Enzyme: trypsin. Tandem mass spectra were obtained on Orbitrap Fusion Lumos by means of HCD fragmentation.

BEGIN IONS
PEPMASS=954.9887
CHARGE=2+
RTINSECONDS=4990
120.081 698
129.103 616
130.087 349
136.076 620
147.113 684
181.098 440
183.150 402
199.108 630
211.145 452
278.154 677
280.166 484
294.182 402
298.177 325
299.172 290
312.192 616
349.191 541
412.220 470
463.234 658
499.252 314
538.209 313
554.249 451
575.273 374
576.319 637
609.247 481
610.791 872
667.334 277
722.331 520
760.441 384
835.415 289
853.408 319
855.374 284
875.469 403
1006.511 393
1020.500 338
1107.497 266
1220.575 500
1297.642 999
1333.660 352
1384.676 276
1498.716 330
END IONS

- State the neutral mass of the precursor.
  1907.963 Da, calculated as (m/z − 1.00728) × 2.

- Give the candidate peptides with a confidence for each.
  - IPTVNSPGHMDAILNAMK (prob. 0.99)

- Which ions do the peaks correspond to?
  147.113 y1
278.154 y2
349.191 y3
463.234 y4
576.319 y5
760.441 y7
875.469 y8
1006.511 y9
1297.642 y12
1384.676 y13
1498.716 y14
211.145 b2
312.192 b3
575.273 b11(2+)
1220.575 b12
610.791 b12(2+)
1333.660 b13
667.334 b13(2+)
129.103 y1-18
130.087 y1-17
294.182 b3-18
183.150 a2
181.098 int(PT-18)
199.108 int(PT)
280.166 int(PTV-18)
298.177 int(PTV)
299.172 int(LNA)
412.220 int(PTVN)
499.252 int(PTVNS)
538.209 int(PGHMD)
609.247 int(PGHMDA)

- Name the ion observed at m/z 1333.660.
  That's b13 at m/z 1333.660, in other words the first 13 residues (IPTVNSPGHMDAI), charge 1+.

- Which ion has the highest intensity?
  mz=1297.642; ion=y12; description=the last 12 residues (PGHMDAILNAMK), charge 1+

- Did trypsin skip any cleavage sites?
  No, none.